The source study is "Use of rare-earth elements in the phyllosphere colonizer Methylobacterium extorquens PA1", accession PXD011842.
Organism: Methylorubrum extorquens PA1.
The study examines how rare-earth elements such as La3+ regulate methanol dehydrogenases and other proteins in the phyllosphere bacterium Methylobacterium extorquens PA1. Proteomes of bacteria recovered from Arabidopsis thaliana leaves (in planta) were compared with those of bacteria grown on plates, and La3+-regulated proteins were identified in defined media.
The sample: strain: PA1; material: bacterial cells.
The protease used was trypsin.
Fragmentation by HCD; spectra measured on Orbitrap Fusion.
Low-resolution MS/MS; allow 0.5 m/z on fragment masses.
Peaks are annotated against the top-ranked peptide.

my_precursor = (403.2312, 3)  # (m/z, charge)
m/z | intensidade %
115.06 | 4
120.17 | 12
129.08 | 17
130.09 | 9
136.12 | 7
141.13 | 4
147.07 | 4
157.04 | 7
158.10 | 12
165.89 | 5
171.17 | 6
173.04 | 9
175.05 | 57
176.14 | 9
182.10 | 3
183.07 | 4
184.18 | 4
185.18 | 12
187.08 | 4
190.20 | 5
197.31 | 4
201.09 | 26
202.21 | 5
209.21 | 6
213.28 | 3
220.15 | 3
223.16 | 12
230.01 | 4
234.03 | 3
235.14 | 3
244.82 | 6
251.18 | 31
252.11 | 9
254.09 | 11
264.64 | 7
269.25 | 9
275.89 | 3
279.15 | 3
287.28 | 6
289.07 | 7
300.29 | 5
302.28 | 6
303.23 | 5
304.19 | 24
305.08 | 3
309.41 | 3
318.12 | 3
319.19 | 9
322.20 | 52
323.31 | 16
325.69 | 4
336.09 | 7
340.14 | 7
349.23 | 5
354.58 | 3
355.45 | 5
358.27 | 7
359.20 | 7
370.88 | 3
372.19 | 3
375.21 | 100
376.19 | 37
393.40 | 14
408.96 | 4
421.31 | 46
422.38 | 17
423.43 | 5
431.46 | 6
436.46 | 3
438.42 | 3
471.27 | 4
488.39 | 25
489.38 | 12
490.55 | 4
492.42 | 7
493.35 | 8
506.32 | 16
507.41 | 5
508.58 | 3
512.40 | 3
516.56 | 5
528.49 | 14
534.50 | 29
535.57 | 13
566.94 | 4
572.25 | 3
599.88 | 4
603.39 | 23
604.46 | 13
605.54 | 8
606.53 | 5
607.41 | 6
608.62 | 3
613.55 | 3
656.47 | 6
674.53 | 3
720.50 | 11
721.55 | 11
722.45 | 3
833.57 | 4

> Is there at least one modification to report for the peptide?
No, none.

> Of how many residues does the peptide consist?
Its length is 11 residues.

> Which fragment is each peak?
175.05 y1 +R; 304.19 y2 +E; 375.21 y3 +A; 488.39 y4 +I; 603.39 y5 +D; 251.18 b2 +LH; 322.20 b3 +A; 421.31 b4 +V; 534.50 b5 +L; 720.50 b7 +AD; 833.57 b8 +I; 158.10 y1-NH3; 223.16 a2; 376.19 y3 isotope; 422.38 b4 isotope; 535.57 b5 isotope

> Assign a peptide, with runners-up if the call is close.
LHAVLADIAER
Match probability: 0.99

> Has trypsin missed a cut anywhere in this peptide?
No.

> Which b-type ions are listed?
b2, b3, b4, b5, b7 and b8.

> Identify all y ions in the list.
y1, y2, y3, y4 and y5.